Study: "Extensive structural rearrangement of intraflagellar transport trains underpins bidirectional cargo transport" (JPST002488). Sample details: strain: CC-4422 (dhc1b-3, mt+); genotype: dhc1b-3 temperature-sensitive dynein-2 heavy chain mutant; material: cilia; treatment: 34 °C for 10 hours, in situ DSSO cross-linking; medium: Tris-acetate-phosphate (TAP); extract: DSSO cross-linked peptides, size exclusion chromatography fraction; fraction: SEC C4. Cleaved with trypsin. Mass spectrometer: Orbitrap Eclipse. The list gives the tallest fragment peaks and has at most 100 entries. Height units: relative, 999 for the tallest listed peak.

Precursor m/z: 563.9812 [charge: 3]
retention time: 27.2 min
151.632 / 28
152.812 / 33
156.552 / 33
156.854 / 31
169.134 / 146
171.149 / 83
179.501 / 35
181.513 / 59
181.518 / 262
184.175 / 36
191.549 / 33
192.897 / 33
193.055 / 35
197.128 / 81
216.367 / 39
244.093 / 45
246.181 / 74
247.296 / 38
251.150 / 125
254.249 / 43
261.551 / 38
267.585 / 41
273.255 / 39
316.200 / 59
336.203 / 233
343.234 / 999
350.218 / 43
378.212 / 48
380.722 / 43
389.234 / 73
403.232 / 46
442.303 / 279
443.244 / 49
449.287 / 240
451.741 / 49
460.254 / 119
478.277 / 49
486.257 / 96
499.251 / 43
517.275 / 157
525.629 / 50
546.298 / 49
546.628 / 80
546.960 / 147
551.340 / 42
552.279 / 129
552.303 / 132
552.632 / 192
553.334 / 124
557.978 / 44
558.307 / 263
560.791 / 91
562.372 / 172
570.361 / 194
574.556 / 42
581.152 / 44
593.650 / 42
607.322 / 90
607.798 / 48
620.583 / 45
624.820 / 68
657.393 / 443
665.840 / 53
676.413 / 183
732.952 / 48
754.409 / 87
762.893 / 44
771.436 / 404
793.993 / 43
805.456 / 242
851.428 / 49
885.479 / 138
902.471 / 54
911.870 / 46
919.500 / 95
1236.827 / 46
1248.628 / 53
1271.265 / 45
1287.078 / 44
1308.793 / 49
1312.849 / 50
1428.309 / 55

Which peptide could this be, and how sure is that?
VVHLLNENNSQVPVK
Confidence: high
Other contenders: n/a

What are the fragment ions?
343.23 = y3 | 657.39 = y6 | 771.44 = y7 | 442.30 = y4 | 558.31 = p-NH3^3 | 805.46 = b7 | 449.29 = b4 | 336.20 = b3 | 570.36 = y5 | 676.41 = b6 | 562.37 = b5 | 517.28 = b9^2 | 169.13 = VP-CO internal | 885.48 = y8 | 552.28 = b10-NH3^2 | 251.15 = HL internal | 553.33 = y5-NH3 | 460.25 = b8^2 | 919.50 = b8 | 560.79 = b10^2 | 754.41 = y7-NH3 | 171.15 = a2 | 197.13 = VP internal | 246.18 = y2 | 624.82 = b11^2 | 902.47 = b8-NH3 | 1248.63 = b11 | 665.84 = b12-NH3^2 | 443.24 = y8^2 | 478.28 = HLLN internal | 451.74 = b8-NH3^2 | 403.23 = b7^2 | 244.09 = NE internal | 557.98 = p-H2O^3 | 350.22 = VHL internal | 499.25 = y9-NH3^2